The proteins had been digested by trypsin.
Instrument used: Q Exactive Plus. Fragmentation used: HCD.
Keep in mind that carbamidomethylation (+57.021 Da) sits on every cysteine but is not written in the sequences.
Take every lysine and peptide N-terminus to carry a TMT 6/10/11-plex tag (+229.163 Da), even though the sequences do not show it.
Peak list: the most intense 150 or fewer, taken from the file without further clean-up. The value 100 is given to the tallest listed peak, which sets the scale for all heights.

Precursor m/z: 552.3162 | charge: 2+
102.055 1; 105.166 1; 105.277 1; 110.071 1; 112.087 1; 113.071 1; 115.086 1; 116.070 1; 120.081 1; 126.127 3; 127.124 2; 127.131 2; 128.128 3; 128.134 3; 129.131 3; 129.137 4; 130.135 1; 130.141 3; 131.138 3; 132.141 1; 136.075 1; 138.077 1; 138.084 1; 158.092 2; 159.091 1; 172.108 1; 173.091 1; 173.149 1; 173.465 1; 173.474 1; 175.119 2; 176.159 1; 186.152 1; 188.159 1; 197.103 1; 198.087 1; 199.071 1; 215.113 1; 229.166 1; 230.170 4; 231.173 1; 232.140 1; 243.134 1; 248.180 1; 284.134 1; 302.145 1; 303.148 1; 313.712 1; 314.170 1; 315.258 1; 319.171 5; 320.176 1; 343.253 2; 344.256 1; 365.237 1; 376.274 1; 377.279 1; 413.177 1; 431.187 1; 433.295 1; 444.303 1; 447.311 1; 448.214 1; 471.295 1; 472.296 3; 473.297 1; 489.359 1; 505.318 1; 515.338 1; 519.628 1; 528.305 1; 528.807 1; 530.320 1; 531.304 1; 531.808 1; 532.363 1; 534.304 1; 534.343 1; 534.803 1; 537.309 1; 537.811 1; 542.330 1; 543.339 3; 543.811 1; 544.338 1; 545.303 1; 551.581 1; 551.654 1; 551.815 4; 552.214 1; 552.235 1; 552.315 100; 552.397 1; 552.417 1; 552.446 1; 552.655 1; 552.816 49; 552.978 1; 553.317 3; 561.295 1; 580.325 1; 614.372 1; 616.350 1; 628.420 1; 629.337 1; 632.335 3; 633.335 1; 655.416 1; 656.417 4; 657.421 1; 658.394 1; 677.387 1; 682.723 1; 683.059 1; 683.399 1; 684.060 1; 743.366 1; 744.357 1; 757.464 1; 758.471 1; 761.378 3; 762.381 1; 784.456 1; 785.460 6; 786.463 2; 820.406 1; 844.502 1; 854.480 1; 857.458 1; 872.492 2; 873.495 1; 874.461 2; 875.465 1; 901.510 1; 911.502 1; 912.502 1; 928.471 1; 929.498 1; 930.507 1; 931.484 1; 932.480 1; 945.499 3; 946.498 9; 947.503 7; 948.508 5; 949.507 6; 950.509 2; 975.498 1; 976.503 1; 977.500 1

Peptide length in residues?
8 residues long.

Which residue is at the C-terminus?
The residue is arginine (R).

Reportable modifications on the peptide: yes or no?
No, none.

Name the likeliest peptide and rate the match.
LEALESGR
Confidence: high

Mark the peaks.
102.055,imm E
112.087,imm R-NH3
126.127,tag reporter
127.124,tag reporter
127.131,tag reporter
128.128,tag reporter
128.134,tag reporter
129.131,tag reporter
129.137,tag reporter
130.135,tag reporter
130.141,tag reporter
131.138,tag reporter
132.141,tag reporter M+1
158.092,y1-NH3
175.119,y1
215.113,y2-NH3
230.170,intact tag
231.173,intact tag M+1
232.140,y2
243.134,internal LE
302.145,y3-NH3
303.148,y3-NH3 M+1
314.170,internal EAL
315.258,a1
319.171,y3
320.176,y3 M+1
343.253,b1
344.256,b1 M+1
431.187,y4-NH3
444.303,a2
448.214,y4
472.296,b2
473.297,b2 M+1
515.338,a3
543.339,b3
544.338,b3 M+1
552.315,parent++
561.295,y5
628.420,a4
632.335,y6
633.335,y6 M+1
656.417,b4
657.421,b4 M+1
743.366,y7-H2O
744.357,y7-NH3
757.464,a5
758.471,a5 M+1
761.378,y7
762.381,y7 M+1
785.460,b5
786.463,b5 M+1
844.502,a6
854.480,b6-H2O
872.492,b6
873.495,b6 M+1
911.502,b7-H2O
912.502,b7-H2O M+1

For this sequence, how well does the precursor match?
m/z (calc) = 552.3165; error = -0.6 ppm.

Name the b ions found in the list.
b1, b2, b3, b4, b5 and b6.

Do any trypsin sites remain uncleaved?
No site was missed.